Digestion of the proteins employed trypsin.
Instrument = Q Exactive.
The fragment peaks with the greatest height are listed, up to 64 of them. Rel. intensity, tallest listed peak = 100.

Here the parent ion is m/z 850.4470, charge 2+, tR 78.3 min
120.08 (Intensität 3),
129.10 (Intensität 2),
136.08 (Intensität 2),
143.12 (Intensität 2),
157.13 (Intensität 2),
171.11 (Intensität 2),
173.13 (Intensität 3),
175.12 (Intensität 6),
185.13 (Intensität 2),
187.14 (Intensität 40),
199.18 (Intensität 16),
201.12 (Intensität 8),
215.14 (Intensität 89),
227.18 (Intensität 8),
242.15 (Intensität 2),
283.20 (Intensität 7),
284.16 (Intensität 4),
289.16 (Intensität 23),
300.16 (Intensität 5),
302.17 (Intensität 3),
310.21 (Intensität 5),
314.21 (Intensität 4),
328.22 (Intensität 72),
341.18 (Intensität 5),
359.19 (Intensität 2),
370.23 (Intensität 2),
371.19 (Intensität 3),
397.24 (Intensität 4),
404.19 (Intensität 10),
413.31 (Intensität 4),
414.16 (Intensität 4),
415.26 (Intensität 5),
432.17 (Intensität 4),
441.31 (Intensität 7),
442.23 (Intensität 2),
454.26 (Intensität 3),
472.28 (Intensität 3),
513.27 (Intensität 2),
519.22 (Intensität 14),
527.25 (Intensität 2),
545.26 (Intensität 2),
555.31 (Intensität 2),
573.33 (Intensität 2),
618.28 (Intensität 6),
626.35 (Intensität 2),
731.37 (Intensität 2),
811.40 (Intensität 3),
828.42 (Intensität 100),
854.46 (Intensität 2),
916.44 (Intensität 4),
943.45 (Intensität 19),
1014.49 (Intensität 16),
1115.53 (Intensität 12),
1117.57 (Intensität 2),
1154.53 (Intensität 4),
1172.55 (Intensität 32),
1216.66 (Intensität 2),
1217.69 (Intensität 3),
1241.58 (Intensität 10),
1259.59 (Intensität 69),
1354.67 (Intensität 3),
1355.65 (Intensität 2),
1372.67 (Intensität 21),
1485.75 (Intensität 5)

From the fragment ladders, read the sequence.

Precursor m/z 850.4470, charge 2+, neutral mass 1698.879 Da.

The y ions, taken from the C-terminus, build up from water plus a proton (19.018):
y1 175.12: +156.10 = R
y2 289.16: +114.04 = N
y3 404.19: +115.03 = D
y4 519.22: +115.03 = D
y5 618.28: +99.06 = V
y6 731.37: +113.09 = L/I
y7 828.42: +97.05 = P
y8 943.45: +115.03 = D
y9 1014.49: +71.04 = A
y10 1115.53: +101.04 = T
y11 1172.55: +57.02 = G
y12 1259.59: +87.04 = S
y13 1372.67: +113.08 = L/I
y14 1485.75: +113.08 = L/I
Last y ion to MH+: 214.14 = a mass that would fit L/I + T

We read the b series from the N-terminus, starting from a proton (1.007):
b2 215.14: +214.13 = a mass that would fit L/I + T
b3 328.22: +113.08 = L/I
b4 441.31: +113.09 = L/I

These singly charged ions give only part of the sequence: {214.13}LLSGTADPLVDDNR. Leu and Ile weigh the same, so both are written L.

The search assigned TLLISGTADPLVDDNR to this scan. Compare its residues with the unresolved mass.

214.13: TL, 214.132 by calculation
The whole peptide comes to 1698.879 Da, against 1698.879 measured.

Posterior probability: 99%
Fragment annotation: 828.42 y7 | 215.14 b2 | 328.22 b3 | 1259.59 y12 | 187.14 a2 | 1172.55 y11 | 289.16 y2 | 1372.67 y13 | 943.45 y8 | 1014.49 y9 | 199.18 internal LL-CO | 519.22 y4 | 1115.53 y10 | 404.19 y3 | 1241.58 y12-H2O | 201.12 internal IS | 227.18 internal LL | 441.31 b4 | 175.12 y1 | 618.28 y5 | 1485.75 y14 | 310.21 b3-H2O | 314.21 internal LIS | 413.31 a4 | 1154.53 y11-H2O | 811.40 y7-NH3 | 173.13 internal IS-CO | 1354.67 y13-H2O | 359.19 internal ISGT | 731.37 y6 | 1355.65 y13-NH3 | 854.46 b9-H2O